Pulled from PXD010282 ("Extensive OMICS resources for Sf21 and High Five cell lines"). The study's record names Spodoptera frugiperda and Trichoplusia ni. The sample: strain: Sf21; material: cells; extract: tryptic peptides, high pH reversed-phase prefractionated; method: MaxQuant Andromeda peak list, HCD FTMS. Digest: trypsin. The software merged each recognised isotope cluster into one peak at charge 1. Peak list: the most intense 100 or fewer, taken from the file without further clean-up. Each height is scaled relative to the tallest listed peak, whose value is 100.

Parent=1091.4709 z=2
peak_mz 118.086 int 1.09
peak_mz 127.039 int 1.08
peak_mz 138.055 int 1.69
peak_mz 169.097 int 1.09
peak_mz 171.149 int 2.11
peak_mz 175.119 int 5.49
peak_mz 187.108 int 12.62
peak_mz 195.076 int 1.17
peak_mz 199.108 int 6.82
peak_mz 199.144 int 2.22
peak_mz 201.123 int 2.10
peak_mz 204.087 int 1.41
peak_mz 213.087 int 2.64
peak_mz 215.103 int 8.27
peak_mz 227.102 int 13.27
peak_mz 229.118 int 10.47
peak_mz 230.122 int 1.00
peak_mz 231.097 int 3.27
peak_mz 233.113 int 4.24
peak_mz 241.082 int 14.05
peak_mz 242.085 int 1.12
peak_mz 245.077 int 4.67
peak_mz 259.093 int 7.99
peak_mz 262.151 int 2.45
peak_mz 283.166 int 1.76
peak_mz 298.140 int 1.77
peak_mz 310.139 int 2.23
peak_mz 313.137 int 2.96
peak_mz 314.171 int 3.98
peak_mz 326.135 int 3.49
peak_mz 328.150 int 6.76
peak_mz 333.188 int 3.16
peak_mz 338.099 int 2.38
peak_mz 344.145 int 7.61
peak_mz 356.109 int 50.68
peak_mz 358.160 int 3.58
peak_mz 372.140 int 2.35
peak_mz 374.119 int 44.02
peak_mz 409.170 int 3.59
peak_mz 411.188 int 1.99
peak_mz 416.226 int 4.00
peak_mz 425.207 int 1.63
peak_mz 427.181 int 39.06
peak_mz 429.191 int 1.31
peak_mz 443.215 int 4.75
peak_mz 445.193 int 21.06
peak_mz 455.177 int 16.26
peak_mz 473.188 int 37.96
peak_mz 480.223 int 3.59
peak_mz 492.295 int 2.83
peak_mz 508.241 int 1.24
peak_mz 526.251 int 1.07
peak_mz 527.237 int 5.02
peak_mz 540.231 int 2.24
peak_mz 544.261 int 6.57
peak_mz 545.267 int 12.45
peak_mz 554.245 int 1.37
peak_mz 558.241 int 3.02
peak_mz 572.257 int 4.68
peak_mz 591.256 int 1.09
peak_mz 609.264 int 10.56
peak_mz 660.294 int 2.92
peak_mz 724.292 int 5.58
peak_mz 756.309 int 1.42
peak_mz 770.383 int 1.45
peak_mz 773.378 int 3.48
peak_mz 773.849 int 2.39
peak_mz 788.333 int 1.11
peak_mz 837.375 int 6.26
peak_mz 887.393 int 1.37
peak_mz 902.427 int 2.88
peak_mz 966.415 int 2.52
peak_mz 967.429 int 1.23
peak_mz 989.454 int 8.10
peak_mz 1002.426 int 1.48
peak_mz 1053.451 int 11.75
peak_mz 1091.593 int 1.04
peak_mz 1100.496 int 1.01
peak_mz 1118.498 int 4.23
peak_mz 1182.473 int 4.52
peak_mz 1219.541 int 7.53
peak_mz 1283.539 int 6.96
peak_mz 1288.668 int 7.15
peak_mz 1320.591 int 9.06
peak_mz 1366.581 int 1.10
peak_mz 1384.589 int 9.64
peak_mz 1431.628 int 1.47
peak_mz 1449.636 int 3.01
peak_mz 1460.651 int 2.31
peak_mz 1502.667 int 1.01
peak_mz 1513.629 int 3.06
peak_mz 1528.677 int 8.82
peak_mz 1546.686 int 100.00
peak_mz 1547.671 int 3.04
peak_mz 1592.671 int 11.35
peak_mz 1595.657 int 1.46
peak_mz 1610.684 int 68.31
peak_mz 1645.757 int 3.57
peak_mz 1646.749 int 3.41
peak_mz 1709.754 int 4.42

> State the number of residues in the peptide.
It has 19 residues.

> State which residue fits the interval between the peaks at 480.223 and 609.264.
Delta = 129.041; match: glutamate (E) (residue mass 129.043).

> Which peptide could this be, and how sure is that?
EEDVVPETTESELDEM(+15.99)ASR, high, 99%

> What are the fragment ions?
[(171.149, "internal VV-CO"), (175.119, "y1"), (187.108, "internal DV-CO"), (199.108, "internal PE-CO"), (199.144, "internal VV"), (201.123, "internal LD-CO"), (215.103, "internal DV"), (227.102, "internal PE"), (229.118, "internal LD"), (230.122, "internal LD isotope"), (231.097, "a2"), (241.082, "b2-H2O"), (242.085, "b2-H2O isotope"), (245.077, "internal ED"), (259.093, "b2"), (262.151, "y2"), (310.139, "internal PET-H2O"), (314.171, "internal DVV"), (326.135, "internal EDV-H2O"), (328.150, "internal PET"), (333.188, "y3"), (344.145, "internal EDV"), (356.109, "b3-H2O"), (358.160, "internal ELD"), (374.119, "b3"), (416.226, "y4-CH4SO"), (443.215, "internal EDVV"), (445.193, "a4"), (455.177, "b4-H2O"), (473.188, "b4"), (480.223, "y4"), (544.261, "a5"), (545.267, "y5-CH4SO"), (554.245, "b5-H2O"), (558.241, "internal PETTE"), (572.257, "b5"), (591.256, "y5-H2O"), (609.264, "y5"), (660.294, "y6-CH4SO"), (724.292, "y6"), (773.378, "y7-CH4SO"), (837.375, "y7"), (902.427, "y8-CH4SO"), (966.415, "y8"), (989.454, "y9-CH4SO"), (1053.451, "y9"), (1118.498, "y10-CH4SO"), (1219.541, "y11-CH4SO"), (1283.539, "y11"), (1320.591, "y12-CH4SO"), (1366.581, "y12-H2O"), (1384.589, "y12"), (1449.636, "y13-CH4SO"), (1513.629, "y13"), (1546.686, "y14-CH4SO"), (1592.671, "y14-H2O"), (1610.684, "y14"), (1645.757, "y15-CH4SO"), (1646.749, "y15-CH4SO isotope"), (1709.754, "y15")]